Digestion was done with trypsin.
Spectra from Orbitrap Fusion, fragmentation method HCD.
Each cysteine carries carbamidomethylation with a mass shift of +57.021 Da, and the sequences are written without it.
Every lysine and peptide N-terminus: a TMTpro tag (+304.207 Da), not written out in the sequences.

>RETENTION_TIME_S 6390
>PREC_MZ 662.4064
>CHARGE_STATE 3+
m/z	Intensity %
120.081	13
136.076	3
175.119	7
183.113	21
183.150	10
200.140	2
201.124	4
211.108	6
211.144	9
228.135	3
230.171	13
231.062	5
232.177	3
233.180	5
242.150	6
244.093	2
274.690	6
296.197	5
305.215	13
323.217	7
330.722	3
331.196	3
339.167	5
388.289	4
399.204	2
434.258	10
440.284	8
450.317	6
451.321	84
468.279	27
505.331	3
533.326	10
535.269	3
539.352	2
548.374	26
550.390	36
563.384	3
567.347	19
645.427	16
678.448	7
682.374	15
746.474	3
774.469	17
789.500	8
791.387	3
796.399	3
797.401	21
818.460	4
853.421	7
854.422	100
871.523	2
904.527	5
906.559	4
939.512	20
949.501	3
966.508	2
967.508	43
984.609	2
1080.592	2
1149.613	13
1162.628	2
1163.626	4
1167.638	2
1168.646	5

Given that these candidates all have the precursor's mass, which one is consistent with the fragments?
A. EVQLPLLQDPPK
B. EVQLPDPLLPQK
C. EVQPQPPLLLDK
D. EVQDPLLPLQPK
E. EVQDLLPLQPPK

EVQLPLLQDPPK, labeled A. Matched b and y fragment ions: 10 for A, 6 for B, 4 for C, 6 for D and 7 for E.

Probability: 99%
Annotation: 451.321 y1+; 548.374 y2+; 274.690 y2++; 645.427 y3+; 323.217 y3++; 434.258 b1+; 533.326 b2+; 774.469 b4+; 871.523 b5+; 984.609 b6+; 505.331 a2+; 746.474 a4+; 305.215 whole tag